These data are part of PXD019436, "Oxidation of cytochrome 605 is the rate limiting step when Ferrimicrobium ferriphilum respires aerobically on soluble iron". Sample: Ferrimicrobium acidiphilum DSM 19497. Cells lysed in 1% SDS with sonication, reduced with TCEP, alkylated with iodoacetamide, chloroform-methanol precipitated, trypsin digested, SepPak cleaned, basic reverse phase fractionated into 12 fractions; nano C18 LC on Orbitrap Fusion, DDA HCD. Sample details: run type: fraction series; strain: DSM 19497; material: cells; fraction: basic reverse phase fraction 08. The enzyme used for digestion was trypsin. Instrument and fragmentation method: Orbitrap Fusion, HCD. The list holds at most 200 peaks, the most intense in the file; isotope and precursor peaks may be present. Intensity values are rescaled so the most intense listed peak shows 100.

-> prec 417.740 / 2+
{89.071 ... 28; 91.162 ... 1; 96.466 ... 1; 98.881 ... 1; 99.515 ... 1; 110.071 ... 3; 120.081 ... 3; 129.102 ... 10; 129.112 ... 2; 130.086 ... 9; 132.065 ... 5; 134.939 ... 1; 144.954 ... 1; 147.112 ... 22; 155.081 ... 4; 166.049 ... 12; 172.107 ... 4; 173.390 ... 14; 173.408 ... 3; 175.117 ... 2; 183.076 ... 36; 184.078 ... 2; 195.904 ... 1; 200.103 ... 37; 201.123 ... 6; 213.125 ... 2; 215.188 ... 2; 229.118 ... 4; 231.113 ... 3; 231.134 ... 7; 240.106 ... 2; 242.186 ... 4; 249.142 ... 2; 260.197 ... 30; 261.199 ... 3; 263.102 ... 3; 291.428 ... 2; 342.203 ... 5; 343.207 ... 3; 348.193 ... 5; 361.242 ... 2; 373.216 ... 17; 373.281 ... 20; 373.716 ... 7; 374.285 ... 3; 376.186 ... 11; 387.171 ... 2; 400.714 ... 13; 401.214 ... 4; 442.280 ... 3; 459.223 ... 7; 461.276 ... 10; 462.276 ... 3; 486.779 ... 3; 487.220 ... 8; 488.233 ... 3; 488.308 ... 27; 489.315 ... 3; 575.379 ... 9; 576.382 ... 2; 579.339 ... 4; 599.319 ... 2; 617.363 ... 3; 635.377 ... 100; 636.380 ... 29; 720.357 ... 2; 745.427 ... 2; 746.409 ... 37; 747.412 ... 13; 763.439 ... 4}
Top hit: AQFN[+0.9840]LLK
Match confidence: confident, 99%
Modified residues: deamidation on N4 | Molecular formula: C39H63N9O11 | Matched intensity: 66% | Backbone bonds with an ion: 6 of 6 | Taxon: Ferrimicrobium acidiphilum | Order not shown by the fragments: none
Annotated peaks:
m/z 147.112: y1
m/z 260.197: y2
m/z 373.281: y3
m/z 488.308: y4
m/z 635.377: y5
m/z 763.439: y6
m/z 200.103: b2
m/z 129.102: y1-H2O
m/z 130.086: y1-NH3
m/z 242.186: y2-H2O
m/z 746.409: y6-NH3
m/z 183.076: b2-NH3
m/z 172.107: a2
m/z 201.123: internal-N[+0.9840]L-CO
m/z 229.118: internal-N[+0.9840]L
m/z 263.102: internal-FN[+0.9840]
m/z 342.203: internal-N[+0.9840]LL
m/z 376.186: internal-FN[+0.9840]L
m/z 120.081: immonium F
m/z 184.078: b2-NH3 13C
m/z 261.199: y2 13C
m/z 374.285: y3 13C
m/z 489.315: y4 13C
m/z 636.380: y5 13C
m/z 747.412: y6-NH3 13C